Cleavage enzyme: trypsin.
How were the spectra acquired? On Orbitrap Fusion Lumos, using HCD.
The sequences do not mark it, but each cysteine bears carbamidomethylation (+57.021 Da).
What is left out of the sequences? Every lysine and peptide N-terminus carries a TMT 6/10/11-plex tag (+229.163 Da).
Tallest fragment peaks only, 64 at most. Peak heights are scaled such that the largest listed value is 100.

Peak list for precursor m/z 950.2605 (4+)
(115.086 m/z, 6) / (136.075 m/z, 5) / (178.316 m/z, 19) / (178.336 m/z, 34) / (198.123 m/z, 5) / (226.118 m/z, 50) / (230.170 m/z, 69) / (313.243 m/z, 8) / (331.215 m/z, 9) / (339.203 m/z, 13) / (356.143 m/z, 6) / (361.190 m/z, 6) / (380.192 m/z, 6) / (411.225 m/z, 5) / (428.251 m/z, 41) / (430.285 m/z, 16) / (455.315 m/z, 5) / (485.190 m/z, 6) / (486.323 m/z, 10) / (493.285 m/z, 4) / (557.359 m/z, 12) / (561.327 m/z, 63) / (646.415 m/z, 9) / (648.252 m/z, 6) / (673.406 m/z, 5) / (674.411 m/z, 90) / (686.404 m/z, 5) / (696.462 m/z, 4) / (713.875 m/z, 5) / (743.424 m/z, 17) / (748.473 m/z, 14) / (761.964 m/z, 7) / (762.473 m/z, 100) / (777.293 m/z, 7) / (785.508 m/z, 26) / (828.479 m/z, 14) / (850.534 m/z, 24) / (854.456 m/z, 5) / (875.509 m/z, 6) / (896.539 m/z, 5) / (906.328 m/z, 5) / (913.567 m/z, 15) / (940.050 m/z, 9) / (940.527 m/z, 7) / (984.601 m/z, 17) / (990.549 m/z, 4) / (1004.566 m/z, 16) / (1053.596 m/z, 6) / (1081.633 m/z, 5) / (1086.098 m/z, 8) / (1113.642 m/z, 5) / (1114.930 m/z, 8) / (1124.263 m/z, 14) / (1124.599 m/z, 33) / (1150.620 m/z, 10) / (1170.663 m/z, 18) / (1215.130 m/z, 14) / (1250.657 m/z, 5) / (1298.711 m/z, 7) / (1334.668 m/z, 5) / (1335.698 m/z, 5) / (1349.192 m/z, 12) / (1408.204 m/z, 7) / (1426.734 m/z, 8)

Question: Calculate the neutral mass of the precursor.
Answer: The value is 3797.013 Da, the product of (m/z − 1.00728) and 4.

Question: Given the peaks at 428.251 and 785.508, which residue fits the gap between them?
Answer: It works out to 357.257, which fits lysine (K) with a TMT 6/10/11-plex tag (residue mass 357.258).

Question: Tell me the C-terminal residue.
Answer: That is alanine (A).

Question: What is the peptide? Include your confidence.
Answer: TVMIPGPQLKPEEEYEEAQGEAQKPQLA
Est. probability: 99%

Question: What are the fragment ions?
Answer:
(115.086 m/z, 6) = unknown / (136.075 m/z, 5) = imm. Y / (178.316 m/z, 19) = unknown / (178.336 m/z, 34) = unknown / (198.123 m/z, 5) = internal-PQ-CO / (226.118 m/z, 50) = internal-PQ / (230.170 m/z, 69) = cleaved tag / (313.243 m/z, 8) = unknown / (331.215 m/z, 9) = b(1) / (339.203 m/z, 13) = internal-PQL / (356.143 m/z, 6) = internal-PEE / (361.190 m/z, 6) = unknown / (380.192 m/z, 6) = internal-PGPQ / (411.225 m/z, 5) = y(4)-NH3 / (428.251 m/z, 41) = y(4) / (430.285 m/z, 16) = b(2) / (455.315 m/z, 5) = internal-KP / (485.190 m/z, 6) = internal-PEEE / (486.323 m/z, 10) = internal-QK / (493.285 m/z, 4) = unknown / (557.359 m/z, 12) = internal-AQK / (561.327 m/z, 63) = b(3) / (646.415 m/z, 9) = a(4) / (648.252 m/z, 6) = internal-PEEEY / (673.406 m/z, 5) = unknown / (674.411 m/z, 90) = b(4) / (686.404 m/z, 5) = internal-EAQK / (696.462 m/z, 4) = internal-PQLK / (713.875 m/z, 5) = unknown / (743.424 m/z, 17) = unknown / (748.473 m/z, 14) = unknown / (761.964 m/z, 7) = unknown / (762.473 m/z, 100) = b(10)++ / (777.293 m/z, 7) = internal-PEEEYE / (785.508 m/z, 26) = y(5) / (828.479 m/z, 14) = b(6) / (850.534 m/z, 24) = internal-PGPQLK / (854.456 m/z, 5) = unknown / (875.509 m/z, 6) = b(12)++ / (896.539 m/z, 5) = y(6)-NH3 / (906.328 m/z, 5) = unknown / (913.567 m/z, 15) = y(6) / (940.050 m/z, 9) = b(13)++ / (940.527 m/z, 7) = unknown / (984.601 m/z, 17) = y(7) / (990.549 m/z, 4) = unknown / (1004.566 m/z, 16) = b(14)++ / (1053.596 m/z, 6) = b(8) / (1081.633 m/z, 5) = unknown / (1086.098 m/z, 8) = b(15)++ / (1113.642 m/z, 5) = y(8) / (1114.930 m/z, 8) = unknown / (1124.263 m/z, 14) = b(24)+++ / (1124.599 m/z, 33) = b(24)+++ isotope / (1150.620 m/z, 10) = b(16)++ / (1170.663 m/z, 18) = y(9) / (1215.130 m/z, 14) = b(17)++ / (1250.657 m/z, 5) = b(18)++ / (1298.711 m/z, 7) = y(10) / (1334.668 m/z, 5) = b(20)-NH3++ / (1335.698 m/z, 5) = unknown / (1349.192 m/z, 12) = unknown / (1408.204 m/z, 7) = unknown / (1426.734 m/z, 8) = unknown

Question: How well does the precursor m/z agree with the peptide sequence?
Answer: -1.0 ppm, based on a calculated m/z of 950.2614.

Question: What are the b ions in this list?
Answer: b1, b2, b3, b4, b6, b8, b10, b12, b13, b14, b15, b16, b17, b18 and b24.